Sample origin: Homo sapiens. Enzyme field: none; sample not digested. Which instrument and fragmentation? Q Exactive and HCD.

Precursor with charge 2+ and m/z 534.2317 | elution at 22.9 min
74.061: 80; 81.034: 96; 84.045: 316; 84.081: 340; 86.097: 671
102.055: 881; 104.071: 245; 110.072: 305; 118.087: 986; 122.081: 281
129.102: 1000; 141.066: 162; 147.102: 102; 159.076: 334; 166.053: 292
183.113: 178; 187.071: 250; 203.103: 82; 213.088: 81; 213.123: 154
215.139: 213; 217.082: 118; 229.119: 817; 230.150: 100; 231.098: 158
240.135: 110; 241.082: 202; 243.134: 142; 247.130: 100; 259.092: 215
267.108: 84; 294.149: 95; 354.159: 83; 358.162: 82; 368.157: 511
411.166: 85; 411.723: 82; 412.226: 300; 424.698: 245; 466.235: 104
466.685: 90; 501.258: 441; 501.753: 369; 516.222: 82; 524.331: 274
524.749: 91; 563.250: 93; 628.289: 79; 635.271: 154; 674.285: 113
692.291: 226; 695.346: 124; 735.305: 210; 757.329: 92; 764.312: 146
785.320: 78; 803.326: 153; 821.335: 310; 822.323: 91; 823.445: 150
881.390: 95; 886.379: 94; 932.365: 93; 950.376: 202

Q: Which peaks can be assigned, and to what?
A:
- 118.087: y1
- 247.130: y2
- 881.390: y7
- 187.071: b2
- 563.250: b5
- 692.291: b6
- 821.335: b7
- 950.376: b8
- 229.119: y2-H2O
- 358.162: y3-H2O
- 628.289: b6-CH4SO
- 674.285: b6-H2O
- 803.326: b7-H2O
- 886.379: b8-CH4SO
- 932.365: b8-H2O
- 466.685: b8-H2O 2+
- 159.076: a2
- 74.061: immonium T
- 84.045: immonium E-H2O
- 84.081: immonium K-NH3
- 102.055: immonium E

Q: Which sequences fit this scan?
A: GEKM(+15.99)TEEEV, 0.99

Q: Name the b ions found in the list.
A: b2, b5, b6, b7 and b8.

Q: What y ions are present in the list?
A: y1, y2 and y7.

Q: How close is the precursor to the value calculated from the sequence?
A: The error is 0.0 ppm, given a calculated m/z of 534.2317.